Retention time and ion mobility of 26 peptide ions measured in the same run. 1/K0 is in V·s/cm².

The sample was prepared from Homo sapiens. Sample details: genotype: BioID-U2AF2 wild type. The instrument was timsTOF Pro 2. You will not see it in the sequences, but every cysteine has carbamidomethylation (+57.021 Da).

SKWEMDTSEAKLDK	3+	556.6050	41.6	0.863
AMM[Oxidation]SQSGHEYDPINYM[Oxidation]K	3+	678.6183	43.5	0.868
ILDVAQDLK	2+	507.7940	59.7	0.882
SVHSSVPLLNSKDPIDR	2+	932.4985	53.0	1.186
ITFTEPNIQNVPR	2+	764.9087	66.8	1.059
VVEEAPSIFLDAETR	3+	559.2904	75.5	0.899
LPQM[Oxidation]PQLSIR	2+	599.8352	56.3	0.960
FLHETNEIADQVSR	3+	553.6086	50.5	0.822
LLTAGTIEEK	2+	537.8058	46.5	0.913
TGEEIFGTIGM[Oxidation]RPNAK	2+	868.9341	55.3	1.136
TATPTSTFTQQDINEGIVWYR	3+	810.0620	80.7	1.038
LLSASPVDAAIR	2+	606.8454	60.5	0.932
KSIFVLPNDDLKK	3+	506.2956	55.8	0.836
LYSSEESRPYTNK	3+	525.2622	29.2	0.838
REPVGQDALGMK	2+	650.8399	36.9	0.957
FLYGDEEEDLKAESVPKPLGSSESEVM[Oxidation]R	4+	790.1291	67.2	1.009
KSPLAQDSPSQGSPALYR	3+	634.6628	45.8	0.890
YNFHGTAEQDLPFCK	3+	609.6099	59.4	0.849
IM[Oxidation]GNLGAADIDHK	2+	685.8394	38.1	0.999
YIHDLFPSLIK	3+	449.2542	75.9	0.826
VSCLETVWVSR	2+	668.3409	64.7	0.978
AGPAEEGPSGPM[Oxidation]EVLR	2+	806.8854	49.3	1.050
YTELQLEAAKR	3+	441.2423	40.2	0.799
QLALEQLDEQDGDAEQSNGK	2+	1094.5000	59.2	1.204
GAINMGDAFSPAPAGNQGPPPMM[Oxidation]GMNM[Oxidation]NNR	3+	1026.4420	72.0	1.030
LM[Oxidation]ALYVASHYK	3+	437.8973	48.9	0.805